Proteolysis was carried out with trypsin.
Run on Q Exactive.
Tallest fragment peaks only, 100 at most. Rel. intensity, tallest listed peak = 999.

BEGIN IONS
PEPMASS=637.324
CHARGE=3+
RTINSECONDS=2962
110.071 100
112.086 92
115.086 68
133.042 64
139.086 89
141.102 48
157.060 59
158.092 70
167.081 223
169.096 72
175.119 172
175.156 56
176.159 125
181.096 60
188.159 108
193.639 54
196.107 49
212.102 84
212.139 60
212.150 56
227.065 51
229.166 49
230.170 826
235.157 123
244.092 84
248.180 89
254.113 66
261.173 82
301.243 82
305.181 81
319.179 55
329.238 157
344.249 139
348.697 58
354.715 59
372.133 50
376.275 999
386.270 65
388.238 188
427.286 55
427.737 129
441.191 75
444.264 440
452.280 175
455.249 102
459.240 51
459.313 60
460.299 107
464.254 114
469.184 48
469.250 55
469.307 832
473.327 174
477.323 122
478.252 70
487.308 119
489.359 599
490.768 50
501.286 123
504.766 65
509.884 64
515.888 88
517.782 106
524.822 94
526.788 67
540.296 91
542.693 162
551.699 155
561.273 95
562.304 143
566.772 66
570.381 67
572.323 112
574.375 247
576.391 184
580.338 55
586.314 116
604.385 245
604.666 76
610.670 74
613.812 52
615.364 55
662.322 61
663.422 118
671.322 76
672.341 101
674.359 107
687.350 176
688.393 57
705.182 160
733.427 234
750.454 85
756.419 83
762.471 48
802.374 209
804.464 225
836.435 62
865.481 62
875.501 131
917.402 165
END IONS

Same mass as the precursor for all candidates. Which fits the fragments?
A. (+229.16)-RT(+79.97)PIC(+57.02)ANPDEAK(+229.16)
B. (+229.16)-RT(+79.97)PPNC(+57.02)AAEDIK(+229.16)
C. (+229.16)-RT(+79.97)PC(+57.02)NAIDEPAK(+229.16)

(+229.16)-RT(+79.97)PPNC(+57.02)AAEDIK(+229.16), choice B. The matched b and y ions number 4 for A, 9 for B and 4 for C.

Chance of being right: 0.99
Fragment matches: R-NH3 immonium = 112.086, C(cam) immonium = 133.042, b1 2+ = 193.639, intact tag = 230.170, b2-H3PO4 2+ = 235.157, PNC(+57.02) internal = 372.133, y1 = 376.275, b1 = 386.270, PPNC(+57.02) internal = 469.184, b6-H3PO4 2+ = 469.250, b2-H3PO4 = 469.307, y2 = 489.359, b7-H3PO4 2+ = 504.766, y8-NH3 2+ = 566.772, y3 = 604.385, prec-H3PO4 3+ = 604.666, b10-H3PO4 2+ = 662.322, y10 2+ = 672.341, y4 = 733.427, y5 = 804.464, y6 = 875.501